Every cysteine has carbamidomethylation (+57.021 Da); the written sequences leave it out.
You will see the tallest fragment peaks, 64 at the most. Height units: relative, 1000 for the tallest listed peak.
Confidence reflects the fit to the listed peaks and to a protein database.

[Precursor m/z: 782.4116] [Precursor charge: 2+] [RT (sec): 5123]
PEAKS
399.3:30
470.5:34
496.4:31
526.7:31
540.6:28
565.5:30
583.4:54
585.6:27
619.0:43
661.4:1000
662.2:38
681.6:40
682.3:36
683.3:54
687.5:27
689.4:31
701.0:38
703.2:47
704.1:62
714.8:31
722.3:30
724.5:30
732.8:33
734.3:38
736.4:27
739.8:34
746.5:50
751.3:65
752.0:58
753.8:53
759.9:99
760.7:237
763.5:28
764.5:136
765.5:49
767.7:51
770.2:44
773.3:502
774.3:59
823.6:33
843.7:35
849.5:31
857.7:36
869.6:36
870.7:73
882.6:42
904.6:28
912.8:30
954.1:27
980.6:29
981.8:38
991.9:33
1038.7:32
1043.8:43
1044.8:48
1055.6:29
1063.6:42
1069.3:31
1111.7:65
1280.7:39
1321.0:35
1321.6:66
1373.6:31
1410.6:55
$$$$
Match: LEPIWNEVGLEMK(+6)
How sure: firm, 98%
Molecular formula: C65[13C]6H112N16O21S
Mass error: -1.5 ppm
Explained intensity: 42%
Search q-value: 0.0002
Measured neutral mass: 1562.809 Da
Fragment assignments:
| m/z | ion |
|---|---|
| 565.5 | y5-H2O |
| 583.4 | y5 |
| 661.4 | y11++ |
| 736.4 | b6-NH3 |
| 773.3 | precursor-H2O++ |
| 882.6 | b7 |
| 981.8 | b8 |
| 1038.7 | b9 |
| 1111.7 | y9 |
| 1280.7 | b11 |

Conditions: Taxon: Mus musculus. Sample details: strain: TtT/GF; material: cultured cells; silac mix: vehicle (light) and TGFβ (heavy); fraction: fraction 3. Protease for the digest: trypsin. The mass spectrometer was LTQ Orbitrap. Fragments were measured at unit resolution, so match them within 0.5 m/z.